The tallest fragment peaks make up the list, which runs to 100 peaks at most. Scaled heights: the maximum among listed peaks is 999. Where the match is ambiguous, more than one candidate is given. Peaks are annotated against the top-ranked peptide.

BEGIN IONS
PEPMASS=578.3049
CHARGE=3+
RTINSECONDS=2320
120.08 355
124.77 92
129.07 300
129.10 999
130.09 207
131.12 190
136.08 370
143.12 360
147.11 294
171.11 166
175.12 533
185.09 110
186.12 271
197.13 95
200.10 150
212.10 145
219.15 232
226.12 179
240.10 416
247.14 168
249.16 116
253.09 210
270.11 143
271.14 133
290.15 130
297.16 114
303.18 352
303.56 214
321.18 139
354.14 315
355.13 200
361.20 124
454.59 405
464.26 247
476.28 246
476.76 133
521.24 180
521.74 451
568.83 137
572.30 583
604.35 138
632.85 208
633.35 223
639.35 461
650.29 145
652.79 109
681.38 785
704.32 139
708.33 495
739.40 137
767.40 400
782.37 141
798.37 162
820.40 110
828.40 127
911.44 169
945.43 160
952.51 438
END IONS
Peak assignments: y1 +R at 175.12 | y4 +SLT at 476.28 | y5 +Y at 639.35 | y6 +Q at 767.40 | y8 +GK at 952.51 | y8 2+ at 476.76 | y10 2+ +AL at 568.83 | y12 2+ +GA at 632.85 | y13 2+ +P at 681.38 | y13 3+ at 454.59 | y3-H2O 2+ at 186.12 | b2-NH3 at 240.10 | b3-H2O at 354.14 | b3-NH3 at 355.13 | b7-H2O at 650.29 | b9-H2O at 820.40 | precursor-H2O 3+ at 572.30 | GAA internal at 200.10 | PGA internal at 226.12 | DPG internal at 270.11 | PGAA internal at 297.16 | imm Y at 136.08 | y12 2+ isotope at 633.35
Match: QQDPGAALGKQYSLTR
Assignment confidence: 0.99
Other possibilities: n/a
Modified residues: none | Monoisotopic mass: 1731.8904 Da | Precursor mass error: +1.4 ppm | Intensity explained: 47% | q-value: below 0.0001 | Neutral mass: 1731.893 Da

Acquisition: organism=Bos taurus. Conditions of this sample: strain: German Holstein; material: kidney cortex and medulla; medium: total mixed ration, 15% crude protein. Proteins were cut into peptides with trypsin. The spectra were recorded on Q Exactive HF.